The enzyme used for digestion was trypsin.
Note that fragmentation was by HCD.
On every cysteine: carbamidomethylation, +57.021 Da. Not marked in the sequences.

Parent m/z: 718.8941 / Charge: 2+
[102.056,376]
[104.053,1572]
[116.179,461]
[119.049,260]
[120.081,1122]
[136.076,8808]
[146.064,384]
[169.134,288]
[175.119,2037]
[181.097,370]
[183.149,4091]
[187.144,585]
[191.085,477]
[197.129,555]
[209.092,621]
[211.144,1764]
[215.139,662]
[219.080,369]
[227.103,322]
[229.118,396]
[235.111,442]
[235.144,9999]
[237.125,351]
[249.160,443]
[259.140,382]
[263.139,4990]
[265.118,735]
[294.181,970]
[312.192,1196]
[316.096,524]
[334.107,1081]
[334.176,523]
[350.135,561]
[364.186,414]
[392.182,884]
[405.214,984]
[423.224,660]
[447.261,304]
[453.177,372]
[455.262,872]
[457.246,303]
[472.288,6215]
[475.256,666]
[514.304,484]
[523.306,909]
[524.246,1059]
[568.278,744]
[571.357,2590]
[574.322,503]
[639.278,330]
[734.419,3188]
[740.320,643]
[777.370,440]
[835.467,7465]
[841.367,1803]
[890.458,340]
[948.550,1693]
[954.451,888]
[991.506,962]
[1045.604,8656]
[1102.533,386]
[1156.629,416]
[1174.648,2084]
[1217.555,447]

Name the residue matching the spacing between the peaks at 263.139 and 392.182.
Subtraction gives 129.043, which matches the residue mass of glutamate (E) (129.043).

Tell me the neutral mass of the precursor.
The m/z less the proton mass (1.00728), all multiplied by 2, is 1435.774 Da.

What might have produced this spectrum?
YVEPITYVPVTR
Reliability: 99%
Runners-up: n/a

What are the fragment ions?
175.119 [y1 +R]; 472.288 [y4 +PVT]; 571.357 [y5 +V]; 734.419 [y6 +Y]; 835.467 [y7 +T]; 948.550 [y8 +I]; 1045.604 [y9 +P]; 523.306 [y9++]; 1174.648 [y10 +E]; 263.139 [b2 +YV]; 392.182 [b3 +E]; 259.140 [y2-NH3]; 455.262 [y4-NH3]; 514.304 [y9-H2O++]; 1156.629 [y10-H2O]; 235.144 [a2]; 364.186 [a3]; 169.134 [VP-CO internal]; 183.149 [PI-CO internal]; 187.144 [IT-CO internal]; 197.129 [VP internal]; 209.092 [EP-H2O internal]; 211.144 [PI internal]; 215.139 [IT internal]; 227.103 [EP internal]; 229.118 [VE internal]; 237.125 [TY-CO internal]; 265.118 [TY internal]; 294.181 [PIT-H2O internal]; 312.192 [PIT internal]; 475.256 [PITY internal]; 574.322 [PITYV internal]; 102.056 [immonium E]; 136.076 [immonium Y]

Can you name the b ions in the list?
b2 and b3.

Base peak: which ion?
Ion a2 is the peak at m/z 235.144: the first 2 residues (YV), charge 1+, minus CO.

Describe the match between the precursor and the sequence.
Calculation gives m/z 718.8928, hence an error of +1.8 ppm.

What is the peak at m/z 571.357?
For m/z 571.357, the assignment is y5: the last 5 residues (VPVTR), charge 1+.